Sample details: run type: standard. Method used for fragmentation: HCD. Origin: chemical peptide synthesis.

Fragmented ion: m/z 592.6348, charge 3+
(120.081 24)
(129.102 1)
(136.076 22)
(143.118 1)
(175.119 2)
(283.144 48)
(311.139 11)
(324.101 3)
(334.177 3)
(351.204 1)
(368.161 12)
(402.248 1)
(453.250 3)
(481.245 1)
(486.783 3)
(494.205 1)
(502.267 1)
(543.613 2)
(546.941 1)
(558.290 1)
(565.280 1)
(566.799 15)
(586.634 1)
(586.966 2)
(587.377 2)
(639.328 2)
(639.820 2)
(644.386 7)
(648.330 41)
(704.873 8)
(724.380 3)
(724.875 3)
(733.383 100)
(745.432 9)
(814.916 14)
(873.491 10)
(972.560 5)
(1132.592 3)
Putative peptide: FYGLYC[Carbamidomethyl]VQTGGKNIR (prob. 0.99)
Explained intensity: 98% | Bond coverage: 11 of 14 | Measured neutral mass: 1774.883 Da | Stretches of unproven order: G10-K12, N13-I14
Peak identities: 120.081 is immonium F; 136.076 is immonium Y; 175.119 is y1; 283.144 is a2; 311.139 is b2; 324.101 is YC[Carbamidomethyl] internal; 334.177 is YGL internal; 368.161 is b3; 402.248 is y3; 453.250 is a4; 481.245 is b4; 486.783 is y9^2; 494.205 is GLYC[Carbamidomethyl] internal; 543.613 is y14^3; 558.290 is y10-17^2; 566.799 is y10^2; 586.634 is precursor-18^3; 586.966 is precursor-17^3; 639.328 is y11-18^2; 639.820 is y11-17^2; 644.386 is y6; 648.330 is y11^2; 704.873 is y12^2; 724.380 is y13-18^2; 724.875 is y13-17^2; 733.383 is y13^2; 745.432 is y7; 814.916 is y14^2; 873.491 is y8; 972.560 is y9; 1132.592 is y10